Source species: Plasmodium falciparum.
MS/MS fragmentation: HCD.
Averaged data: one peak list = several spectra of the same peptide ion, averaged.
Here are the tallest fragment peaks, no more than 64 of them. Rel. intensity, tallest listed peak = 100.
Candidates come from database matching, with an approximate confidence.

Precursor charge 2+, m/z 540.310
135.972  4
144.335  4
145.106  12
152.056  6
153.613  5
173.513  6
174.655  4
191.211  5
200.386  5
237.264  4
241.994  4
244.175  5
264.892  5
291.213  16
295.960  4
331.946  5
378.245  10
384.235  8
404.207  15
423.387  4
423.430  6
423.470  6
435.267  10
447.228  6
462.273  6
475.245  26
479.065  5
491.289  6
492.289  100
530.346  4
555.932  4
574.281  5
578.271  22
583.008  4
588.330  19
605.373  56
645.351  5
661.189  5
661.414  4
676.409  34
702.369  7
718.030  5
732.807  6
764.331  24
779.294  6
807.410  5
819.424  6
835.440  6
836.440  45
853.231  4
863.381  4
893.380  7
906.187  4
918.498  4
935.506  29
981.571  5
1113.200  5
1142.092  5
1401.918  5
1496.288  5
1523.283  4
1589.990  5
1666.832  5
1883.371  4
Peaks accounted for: 492.289: y(4); 605.373: y(5); 836.440: y(7); 676.409: y(6); 475.245: b(3); 588.330: b(4); 291.213: y(1); 404.207: b(2); 145.106: intact tag; 378.245: y(2); 435.267: y(3); 702.369: b(6); 645.351: b(5); 244.175: b(1)
Top hit: (itraq4)-VC(cam)ALGGSK(itraq4)
P(correct): 99%
Mods: an iTRAQ 4-plex tag on the N-terminus, carbamidomethylation on C2 and an iTRAQ 4-plex tag on K8
Intensity explained: 54%
Residues whose order the peaks leave open: none